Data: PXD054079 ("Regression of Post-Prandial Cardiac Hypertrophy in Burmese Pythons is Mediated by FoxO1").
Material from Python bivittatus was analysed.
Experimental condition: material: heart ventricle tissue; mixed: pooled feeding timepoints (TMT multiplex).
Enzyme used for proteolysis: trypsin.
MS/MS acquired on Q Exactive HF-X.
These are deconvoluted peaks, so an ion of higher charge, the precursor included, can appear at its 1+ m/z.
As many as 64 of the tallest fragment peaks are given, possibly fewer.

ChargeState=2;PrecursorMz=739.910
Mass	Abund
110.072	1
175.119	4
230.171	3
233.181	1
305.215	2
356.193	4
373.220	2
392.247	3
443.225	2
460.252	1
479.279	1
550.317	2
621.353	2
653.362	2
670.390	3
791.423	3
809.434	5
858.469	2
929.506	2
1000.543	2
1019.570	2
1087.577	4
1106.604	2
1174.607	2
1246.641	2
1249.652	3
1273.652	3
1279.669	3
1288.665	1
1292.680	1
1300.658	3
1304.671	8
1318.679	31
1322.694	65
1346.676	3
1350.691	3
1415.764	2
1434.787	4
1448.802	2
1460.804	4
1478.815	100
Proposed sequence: (+304.21)-SSAASTPLSPTR
Match confidence: 99%
Modifications: a TMTpro tag on the N-terminus | Elemental formula: C56[13C]7H108N16[15N]2O22 | Monoisotopic mass: 1477.8061 Da | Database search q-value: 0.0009 | Source protein: Lamin-B1 (LMNB1, A0A9F5IP76) | Protein positions: 17-28 | Protein's organism: Python bivittatus | Precursor neutral mass: 1477.805 Da | Residues the ladder does not order: S5-T6, P7-L8, P10-T11
Peak assignments:
* 175.119 = y1
* 305.215 = cleaved tag
* 356.193 = y3-17
* 373.220 = y3
* 392.247 = b1
* 443.225 = y4-17
* 460.252 = y4
* 479.279 = b2
* 550.317 = b3
* 621.353 = b4
* 653.362 = y6-17
* 670.390 = y6
* 791.423 = b6-18
* 809.434 = b6
* 858.469 = y8
* 929.506 = y9
* 1000.543 = y10
* 1019.570 = b8
* 1087.577 = y11
* 1106.604 = b9
* 1478.815 = p